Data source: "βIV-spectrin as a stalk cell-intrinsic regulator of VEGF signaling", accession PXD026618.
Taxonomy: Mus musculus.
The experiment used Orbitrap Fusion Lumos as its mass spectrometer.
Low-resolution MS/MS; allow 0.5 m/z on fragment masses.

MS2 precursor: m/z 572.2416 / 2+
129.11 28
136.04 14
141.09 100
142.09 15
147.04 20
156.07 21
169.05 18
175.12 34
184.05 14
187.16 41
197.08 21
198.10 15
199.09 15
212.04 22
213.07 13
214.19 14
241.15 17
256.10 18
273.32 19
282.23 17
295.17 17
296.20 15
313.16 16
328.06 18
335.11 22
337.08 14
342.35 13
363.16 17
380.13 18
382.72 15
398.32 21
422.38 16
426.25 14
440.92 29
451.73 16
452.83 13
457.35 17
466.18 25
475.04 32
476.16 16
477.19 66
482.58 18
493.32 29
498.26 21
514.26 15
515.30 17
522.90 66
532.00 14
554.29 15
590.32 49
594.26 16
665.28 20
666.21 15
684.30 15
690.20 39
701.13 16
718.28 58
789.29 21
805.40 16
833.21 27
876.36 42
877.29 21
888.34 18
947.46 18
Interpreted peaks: 175.12 = y1, 184.05 = b3-H3PO4, 241.15 = b4-H3PO4, 328.06 = b5-H3PO4, 363.16 = y3, 426.25 = b5, 477.19 = y4, 515.30 = y9++, 522.90 = p-H3PO4++, 554.29 = b6, 590.32 = y5, 718.28 = y6, 805.40 = y7
What it could be:
- GGS(+79.97)GSQINSTR, probable, 95%
Mods: phosphorylation on S3 | Elemental formula: C40H71N16O21P | Monoisotopic mass: 1142.4717 Da | Precursor mass error: -2.7 ppm | Share of listed intensity explained: 27% | Protein's organism: Mus musculus